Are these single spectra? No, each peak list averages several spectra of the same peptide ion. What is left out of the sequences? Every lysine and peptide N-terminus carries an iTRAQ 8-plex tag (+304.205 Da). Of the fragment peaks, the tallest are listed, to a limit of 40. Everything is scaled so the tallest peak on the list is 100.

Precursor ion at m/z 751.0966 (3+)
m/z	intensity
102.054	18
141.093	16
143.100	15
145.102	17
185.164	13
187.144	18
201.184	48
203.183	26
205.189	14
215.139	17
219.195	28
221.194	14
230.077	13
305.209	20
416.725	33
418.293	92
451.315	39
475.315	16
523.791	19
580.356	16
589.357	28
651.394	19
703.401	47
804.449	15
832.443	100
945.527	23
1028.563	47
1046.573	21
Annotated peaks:
451.315,y1
580.356,y2
651.394,y3
418.293,b1
475.315,b2
589.357,b3
703.401,b4
832.443,b5
945.527,b6
1046.573,b7
1028.563,b7-H2O
804.449,a5
187.144,internal IT-CO
215.139,internal IT
230.077,internal ND
102.054,Imm-E
305.209,cleaved tag
Likeliest peptide: IGNNEITILVNDAEK 99%
PTMs: only the fixed ones | Molecular formula: C84[13C]14H167N25[15N]2O32 | Matched intensity: 69% | Backbone bonds with an ion: 10 of 14 | Residues the ladder does not order: I8-D12

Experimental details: The biological material was derived from Arabidopsis thaliana. Fragmentation was carried out by HCD.